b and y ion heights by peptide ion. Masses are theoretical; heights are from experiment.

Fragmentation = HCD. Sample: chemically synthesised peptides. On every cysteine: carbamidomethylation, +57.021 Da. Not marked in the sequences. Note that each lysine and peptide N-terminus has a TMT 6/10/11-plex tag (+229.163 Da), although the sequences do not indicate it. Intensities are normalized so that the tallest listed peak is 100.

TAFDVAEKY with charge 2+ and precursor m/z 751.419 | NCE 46
182.0812	2	y1
331.2179	34	b1
402.2550	25	b2
539.3391	14	y2
549.3234	11	b3
664.3503	100	b4
668.3817	7	y3
739.4188	7	y4
763.4188	15	b5
834.4559	9	b6
838.4872	6	y5
953.5141	3	y6
963.4985	5	b7

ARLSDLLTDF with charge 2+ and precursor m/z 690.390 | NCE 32
166.0863	7	y1
281.1132	10	y2
382.1609	4	y3
386.7294	37	b5++
443.2714	12	b6++
457.3084	1	b2
499.8134	21	b7++
550.3373	18	b8++
607.8508	100	b9++
772.4515	14	b5
885.5355	11	b6
998.6196	15	b7
1099.6672	4	b8
1214.6942	4	b9

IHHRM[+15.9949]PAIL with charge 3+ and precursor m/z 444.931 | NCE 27
132.1019	29	y1
240.6602	3	b2++
245.1860	9	y2
309.1897	2	b3++
343.2543	4	b1
387.2402	5	b4++
427.2393	4	y7++
460.7579	9	b5++
480.3132	8	b2
509.2843	2	b6++
544.8029	100	b7++
601.3449	61	b8++
716.4124	2	y6

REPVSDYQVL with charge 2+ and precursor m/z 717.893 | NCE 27
132.1019	2	y1
231.1703	10	y2
359.2289	2	y3
386.2713	3	b1
399.7372	2	b5++
457.2507	61	b6++
515.3139	6	b2
522.2922	4	y4
538.7823	7	b7++
602.8116	100	b8++
652.3458	96	b9++
711.4351	3	b4
913.4941	7	b6
920.4724	2	y8
1076.5574	3	b7
1204.6160	6	b8

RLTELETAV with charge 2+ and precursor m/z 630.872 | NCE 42
118.0863	23	y1
189.1234	26	y2
290.1711	2	y3
365.2265	88	b4++
386.2713	15	b1
421.7685	28	b5++
486.2898	100	b6++
499.3554	3	b2
536.8137	29	b7++
572.3322	9	b8++
600.4031	4	b3
729.4457	41	b4
842.5297	9	b5
971.5723	18	b6
1072.6200	4	b7